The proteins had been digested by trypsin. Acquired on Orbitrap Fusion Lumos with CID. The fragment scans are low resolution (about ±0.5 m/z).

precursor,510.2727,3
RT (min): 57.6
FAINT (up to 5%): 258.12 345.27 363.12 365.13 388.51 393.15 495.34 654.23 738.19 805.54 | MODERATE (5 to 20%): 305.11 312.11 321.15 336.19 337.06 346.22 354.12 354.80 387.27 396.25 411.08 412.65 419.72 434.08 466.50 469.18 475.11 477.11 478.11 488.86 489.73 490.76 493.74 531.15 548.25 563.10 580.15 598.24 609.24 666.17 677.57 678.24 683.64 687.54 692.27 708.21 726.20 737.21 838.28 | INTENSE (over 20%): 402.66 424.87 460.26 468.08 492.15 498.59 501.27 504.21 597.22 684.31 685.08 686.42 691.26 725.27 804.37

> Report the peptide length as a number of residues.
It has 10 residues.

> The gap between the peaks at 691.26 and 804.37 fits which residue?
Between the peaks lies a gap of 113.11, matching leucine or isoleucine (L/I), for which the residue mass is 113.08.

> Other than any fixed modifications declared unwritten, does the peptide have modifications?
Yes. What should be reported: a TMTpro tag on the N-terminus.

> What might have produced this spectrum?
(+304.21)-EEQLQEGVHR
Probability correct: 0.99

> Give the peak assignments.
312.11 is y2 | 411.08 is y3 | 468.08 is y4 | 597.22 is y5 | 725.27 is y6 | 363.12 is y6^2+ | 838.28 is y7 | 419.72 is y7^2+ | 548.25 is y9^2+ | 434.08 is b1 | 563.10 is b2 | 691.26 is b3 | 804.37 is b4 | 531.15 is b6^2+ | 609.24 is b8^2+ | 678.24 is b9^2+ | 393.15 is y3-18 | 708.21 is y6-17 | 504.21 is precursor-18^3+ | 469.18 is y4 iso1 | 598.24 is y5 iso1 | 692.27 is b3 iso1 | 726.20 is y6 iso1 | 805.54 is b4 iso1

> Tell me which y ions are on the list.
y2, y3, y4, y5, y6, y7 and y9.

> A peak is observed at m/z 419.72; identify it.
The ion y7^2+ gives the peak at m/z 419.72; it corresponds to the last 7 residues (LQEGVHR), charge 2+.

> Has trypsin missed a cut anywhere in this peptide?
Missed sites: 0.